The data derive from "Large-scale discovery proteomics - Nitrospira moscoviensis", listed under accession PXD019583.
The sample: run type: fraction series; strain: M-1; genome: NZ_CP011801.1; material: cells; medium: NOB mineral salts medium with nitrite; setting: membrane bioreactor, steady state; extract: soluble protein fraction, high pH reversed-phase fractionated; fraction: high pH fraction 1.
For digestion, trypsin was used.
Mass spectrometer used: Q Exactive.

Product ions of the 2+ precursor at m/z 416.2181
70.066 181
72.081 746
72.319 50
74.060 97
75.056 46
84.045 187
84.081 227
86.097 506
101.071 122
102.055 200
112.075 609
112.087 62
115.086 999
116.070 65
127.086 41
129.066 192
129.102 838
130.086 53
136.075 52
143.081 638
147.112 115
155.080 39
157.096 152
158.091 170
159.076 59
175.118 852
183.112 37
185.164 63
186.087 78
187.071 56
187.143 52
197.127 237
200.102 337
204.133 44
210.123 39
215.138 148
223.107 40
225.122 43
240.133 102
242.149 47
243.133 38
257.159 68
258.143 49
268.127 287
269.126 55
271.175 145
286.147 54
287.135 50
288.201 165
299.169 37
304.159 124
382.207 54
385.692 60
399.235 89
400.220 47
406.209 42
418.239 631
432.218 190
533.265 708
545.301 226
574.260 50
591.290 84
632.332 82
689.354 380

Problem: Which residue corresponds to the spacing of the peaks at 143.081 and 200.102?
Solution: The gap equals 57.021 and corresponds to glycine (G), which has a residue mass of 57.021.

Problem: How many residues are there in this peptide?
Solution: The peptide is 9 residues long.

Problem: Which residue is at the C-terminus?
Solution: It is arginine (R).

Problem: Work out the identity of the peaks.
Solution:
  175.12 y1+ +R
  418.24 y4+ +GSV
  533.27 y5+ +D
  632.33 y6+ +V
  689.35 y7+ +G
  143.08 b2+ +AA
  200.10 b3+ +G
  299.17 b4+ +V
  158.09 y1-NH3+
  257.16 y2-NH3+
  115.09 a2+
  271.18 a4+
  101.07 internal AG-CO
  129.07 internal AG
  129.10 internal GV-CO
  157.10 internal GV
  72.08 Imm-V
  112.09 Imm-R-NH3

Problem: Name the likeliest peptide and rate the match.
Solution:
1. AAGVDGSVR (confident, 99%)

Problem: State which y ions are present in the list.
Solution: y1, y4, y5, y6 and y7.

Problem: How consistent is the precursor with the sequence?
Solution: The m/z calculates to 416.2196, so the error is -3.6 ppm.

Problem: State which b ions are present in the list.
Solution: b2, b3 and b4.

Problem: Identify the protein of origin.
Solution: Small ribosomal subunit protein uS13 (rpsM, A0A0K2G9N0), residues 36 to 44.